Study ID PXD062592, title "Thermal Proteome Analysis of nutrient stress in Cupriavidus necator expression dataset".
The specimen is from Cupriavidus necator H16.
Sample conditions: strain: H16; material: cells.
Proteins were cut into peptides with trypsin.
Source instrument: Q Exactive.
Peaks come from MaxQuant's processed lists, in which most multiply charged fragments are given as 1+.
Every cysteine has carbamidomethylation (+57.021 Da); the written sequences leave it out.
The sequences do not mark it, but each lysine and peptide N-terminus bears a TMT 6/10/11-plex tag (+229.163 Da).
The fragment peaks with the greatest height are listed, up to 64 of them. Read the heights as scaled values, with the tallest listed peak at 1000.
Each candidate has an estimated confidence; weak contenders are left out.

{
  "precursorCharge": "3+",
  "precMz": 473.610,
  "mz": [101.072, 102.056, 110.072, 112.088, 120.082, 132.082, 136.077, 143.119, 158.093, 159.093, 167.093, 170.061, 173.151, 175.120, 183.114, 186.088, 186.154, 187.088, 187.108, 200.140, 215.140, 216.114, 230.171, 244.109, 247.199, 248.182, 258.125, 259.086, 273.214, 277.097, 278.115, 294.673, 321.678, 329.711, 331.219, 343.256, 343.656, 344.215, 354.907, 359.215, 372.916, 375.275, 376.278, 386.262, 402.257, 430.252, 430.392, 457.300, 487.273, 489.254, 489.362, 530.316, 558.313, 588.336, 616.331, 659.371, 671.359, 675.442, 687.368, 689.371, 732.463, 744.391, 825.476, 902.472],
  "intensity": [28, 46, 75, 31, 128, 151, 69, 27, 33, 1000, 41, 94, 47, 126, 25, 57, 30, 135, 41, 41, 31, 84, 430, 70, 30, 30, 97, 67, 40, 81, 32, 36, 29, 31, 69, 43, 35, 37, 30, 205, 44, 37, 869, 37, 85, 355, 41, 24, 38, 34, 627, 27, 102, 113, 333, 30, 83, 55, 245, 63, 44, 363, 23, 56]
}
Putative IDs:
1) EAWAGWLK	confident
Molecular formula: C63[13C]8H105N13[15N]2O15; Intensity explained: 69%; Source protein: Probable Fe(2+)-trafficking protein (H16_A2344, Q0K981); Order not shown by the fragments: none
Fragment annotation: [(102.056, "E immonium"), (159.093, "W immonium"), (216.114, "internal GW-CO"), (230.171, "tag ion"), (244.109, "internal GW"), (258.125, "internal AW"), (329.711, "y3-NH3²⁺"), (331.219, "a1"), (359.215, "b1"), (376.278, "y1"), (402.257, "y5²⁺"), (430.252, "b2"), (489.362, "y2"), (588.336, "a3"), (616.331, "b3"), (659.371, "a4"), (675.442, "y3"), (687.368, "b4"), (732.463, "y4"), (744.391, "b5")]